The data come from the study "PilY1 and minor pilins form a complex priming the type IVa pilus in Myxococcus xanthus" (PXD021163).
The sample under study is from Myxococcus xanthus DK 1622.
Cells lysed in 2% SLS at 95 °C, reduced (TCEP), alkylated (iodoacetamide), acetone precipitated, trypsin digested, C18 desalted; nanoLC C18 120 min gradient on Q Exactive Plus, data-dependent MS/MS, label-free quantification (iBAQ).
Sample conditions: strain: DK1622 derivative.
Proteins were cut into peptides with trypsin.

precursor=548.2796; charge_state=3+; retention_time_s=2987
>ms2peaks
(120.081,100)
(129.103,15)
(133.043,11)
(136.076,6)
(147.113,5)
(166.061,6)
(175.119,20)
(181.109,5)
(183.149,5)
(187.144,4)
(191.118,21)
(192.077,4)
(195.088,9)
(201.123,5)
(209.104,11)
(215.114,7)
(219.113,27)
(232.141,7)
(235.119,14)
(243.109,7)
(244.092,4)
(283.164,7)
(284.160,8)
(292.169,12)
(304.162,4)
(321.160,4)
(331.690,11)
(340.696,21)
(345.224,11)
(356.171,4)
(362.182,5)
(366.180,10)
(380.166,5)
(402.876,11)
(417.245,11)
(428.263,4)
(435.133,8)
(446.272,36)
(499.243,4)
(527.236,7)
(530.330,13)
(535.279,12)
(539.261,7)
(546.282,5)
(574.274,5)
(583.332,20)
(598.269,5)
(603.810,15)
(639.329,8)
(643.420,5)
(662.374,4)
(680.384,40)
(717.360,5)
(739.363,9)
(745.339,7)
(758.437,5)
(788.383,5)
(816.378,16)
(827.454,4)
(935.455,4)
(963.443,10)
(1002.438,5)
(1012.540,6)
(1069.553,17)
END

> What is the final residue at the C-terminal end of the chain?
Arginine (R)

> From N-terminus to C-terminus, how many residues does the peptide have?
16 residues long.

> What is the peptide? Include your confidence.
  FAFAHGGGAFPHTLGR	99%

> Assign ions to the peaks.
175.12,y(1)
232.14,y(2)
345.22,y(3)
446.27,y(4)
583.33,y(5)
292.17,y(5)(2+)
680.38,y(6)
340.70,y(6)(2+)
827.45,y(7)
1012.54,y(10)
1069.55,y(11)
535.28,y(11)(2+)
603.81,y(12)(2+)
639.33,y(13)(2+)
219.11,b(2)
366.18,b(3)
574.27,b(5)
745.34,b(8)
816.38,b(9)
963.44,b(10)
215.11,y(2)-17
428.26,y(4)-18
283.16,y(5)-18(2+)
662.37,y(6)-18
331.69,y(6)-18(2+)
191.12,a(2)
546.28,a(5)
788.38,a(9)
935.46,a(10)
181.11,internal AH-28
195.09,internal HG
209.10,internal AH
235.12,internal PH
243.11,internal GGGA
356.17,internal FAH
120.08,imm(F)